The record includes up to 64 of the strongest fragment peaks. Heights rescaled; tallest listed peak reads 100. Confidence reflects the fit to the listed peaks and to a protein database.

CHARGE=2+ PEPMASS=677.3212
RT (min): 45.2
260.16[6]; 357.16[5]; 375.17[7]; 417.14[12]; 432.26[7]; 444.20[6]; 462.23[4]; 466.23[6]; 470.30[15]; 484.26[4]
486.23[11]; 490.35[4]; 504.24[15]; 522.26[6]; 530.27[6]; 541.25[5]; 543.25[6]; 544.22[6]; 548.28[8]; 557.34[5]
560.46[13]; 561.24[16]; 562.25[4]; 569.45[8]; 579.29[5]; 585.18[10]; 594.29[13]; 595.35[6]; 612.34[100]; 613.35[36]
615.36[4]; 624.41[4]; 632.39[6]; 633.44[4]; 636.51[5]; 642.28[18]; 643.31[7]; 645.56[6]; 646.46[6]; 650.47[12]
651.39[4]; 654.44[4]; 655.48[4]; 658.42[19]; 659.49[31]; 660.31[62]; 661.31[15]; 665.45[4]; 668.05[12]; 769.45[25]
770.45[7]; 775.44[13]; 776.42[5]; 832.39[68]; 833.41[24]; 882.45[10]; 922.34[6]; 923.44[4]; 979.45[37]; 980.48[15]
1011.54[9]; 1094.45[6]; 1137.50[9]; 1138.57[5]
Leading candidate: SEGTFGVPM[+15.9949]GDLK - probable, 95%
PTMs: oxidation on M9
Calculated monoisotopic mass: 1352.6282 Da
Bond coverage: 6 of 12
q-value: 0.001
Observed mass: 1352.628 Da
Stretches of unproven order: S1-E2, G3-T4, V7-M9, G10-D11, L12-K13
Explained peaks: [(832.39, "y8"), (660.31, "b7-H2O"), (979.45, "y9"), (833.41, "y8+i"), (658.42, "y6-H2O"), (561.24, "b6-H2O or y5-H2O"), (661.31, "b7-H2O+i"), (504.24, "b5-H2O"), (980.48, "y9+i"), (775.44, "y7"), (560.46, "y11-H2O^2"), (1137.50, "y11"), (569.45, "y11^2"), (432.26, "y4"), (922.34, "b9"), (1094.45, "b11"), (522.26, "b5"), (260.16, "y2"), (1138.57, "y11+i"), (776.42, "y7+i"), (357.16, "b4-H2O"), (923.44, "b9+i")]

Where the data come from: Proteolysis was carried out with trypsin. The measurements used LTQ Orbitrap Velos as the mass spectrometer and CID for fragmentation. MS2 resolution: low (0.5 m/z tolerance).